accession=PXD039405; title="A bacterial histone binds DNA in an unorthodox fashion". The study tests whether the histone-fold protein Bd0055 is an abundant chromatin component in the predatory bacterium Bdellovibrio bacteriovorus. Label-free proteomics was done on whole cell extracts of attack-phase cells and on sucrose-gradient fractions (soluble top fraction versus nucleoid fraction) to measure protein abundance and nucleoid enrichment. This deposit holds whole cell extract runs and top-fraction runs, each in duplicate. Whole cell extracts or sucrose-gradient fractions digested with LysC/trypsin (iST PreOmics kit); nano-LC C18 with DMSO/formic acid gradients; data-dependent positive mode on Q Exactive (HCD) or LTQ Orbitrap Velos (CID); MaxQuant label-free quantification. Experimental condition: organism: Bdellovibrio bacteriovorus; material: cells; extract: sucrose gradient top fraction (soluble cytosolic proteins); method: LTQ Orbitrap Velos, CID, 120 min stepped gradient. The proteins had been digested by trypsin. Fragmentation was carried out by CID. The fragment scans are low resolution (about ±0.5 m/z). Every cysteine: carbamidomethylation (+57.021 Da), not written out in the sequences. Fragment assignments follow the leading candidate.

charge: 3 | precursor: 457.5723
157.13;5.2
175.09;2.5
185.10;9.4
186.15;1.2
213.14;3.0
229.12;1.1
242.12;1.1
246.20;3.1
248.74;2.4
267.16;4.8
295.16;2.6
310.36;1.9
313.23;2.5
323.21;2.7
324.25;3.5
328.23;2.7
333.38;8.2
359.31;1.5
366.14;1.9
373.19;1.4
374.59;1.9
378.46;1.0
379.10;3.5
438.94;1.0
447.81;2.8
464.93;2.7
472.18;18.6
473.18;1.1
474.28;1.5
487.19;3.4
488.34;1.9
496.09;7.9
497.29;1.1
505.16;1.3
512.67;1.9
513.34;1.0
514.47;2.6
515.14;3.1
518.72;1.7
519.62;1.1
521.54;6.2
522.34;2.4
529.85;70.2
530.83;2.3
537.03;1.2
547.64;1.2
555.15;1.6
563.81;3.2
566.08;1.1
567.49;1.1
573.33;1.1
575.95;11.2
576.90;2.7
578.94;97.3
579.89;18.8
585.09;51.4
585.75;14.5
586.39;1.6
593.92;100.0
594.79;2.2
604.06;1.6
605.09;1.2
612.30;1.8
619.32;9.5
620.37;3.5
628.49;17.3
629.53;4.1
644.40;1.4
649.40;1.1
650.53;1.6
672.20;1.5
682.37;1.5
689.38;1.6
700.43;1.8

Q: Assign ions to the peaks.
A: 175.09 = y1 +R; 246.20 = y2 +A; 529.85 = y8^2; 593.92 = y9^2 +Q; 185.10 = b2 +AL; 313.23 = b3 +Q; 333.38 = y5-17^2; 295.16 = b3-18

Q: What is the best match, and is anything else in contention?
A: {"ALQFNDWHIAR": "99%"}

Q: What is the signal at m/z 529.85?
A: At m/z 529.85 the ion is y8^2, which denotes the last 8 residues (FNDWHIAR), charge 2+.

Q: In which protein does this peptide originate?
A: diphosphomevalonate decarboxylase (B9G79_10745, A0A1Z3N960, Bdellovibrio bacteriovorus), residues 224 to 234.

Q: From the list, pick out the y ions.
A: y1, y2, y8 and y9.

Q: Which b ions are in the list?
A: b2 and b3.